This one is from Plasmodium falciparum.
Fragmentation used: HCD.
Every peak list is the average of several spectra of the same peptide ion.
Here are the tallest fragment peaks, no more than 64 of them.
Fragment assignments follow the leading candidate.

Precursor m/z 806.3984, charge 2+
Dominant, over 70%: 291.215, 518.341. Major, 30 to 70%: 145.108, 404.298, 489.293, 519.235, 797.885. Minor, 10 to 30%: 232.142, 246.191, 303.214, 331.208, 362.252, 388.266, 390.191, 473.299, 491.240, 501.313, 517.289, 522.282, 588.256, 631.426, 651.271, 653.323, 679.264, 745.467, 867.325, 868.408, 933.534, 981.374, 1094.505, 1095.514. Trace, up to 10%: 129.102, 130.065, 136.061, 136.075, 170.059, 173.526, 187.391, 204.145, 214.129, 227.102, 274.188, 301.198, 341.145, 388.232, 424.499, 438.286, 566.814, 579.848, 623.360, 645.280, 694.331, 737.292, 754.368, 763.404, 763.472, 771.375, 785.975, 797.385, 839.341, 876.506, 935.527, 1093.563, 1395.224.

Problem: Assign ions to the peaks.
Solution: tag ion = 145.11 | y1-NH3 = 274.19 | y1 = 291.22 | b2 = 390.19 | y2 = 404.30 | a3 = 491.24 | y3-NH3 = 501.31 | y3 = 518.34 | b3 = 519.24 | y4 = 631.43 | a4 = 651.27 | b4 = 679.26 | y5 = 745.47 | precursor-H2O++ = 797.39 | precursor-NH3++ = 797.89 | a6 = 839.34 | b6 = 867.33 | y6 = 876.51 | y7 = 933.53 | b7 = 981.37 | y8 = 1093.56

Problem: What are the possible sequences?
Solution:
1. (itraq4)-MNEC(cam)GMNINLK(itraq4) (confidence 0.99)

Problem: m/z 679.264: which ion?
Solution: The signal at m/z 679.264 corresponds to b4, namely the first 4 residues (MNEC), charge 1+.

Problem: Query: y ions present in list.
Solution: y1, y2, y3, y4, y5, y6, y7 and y8.

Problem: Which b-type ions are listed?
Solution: b2, b3, b4, b6 and b7.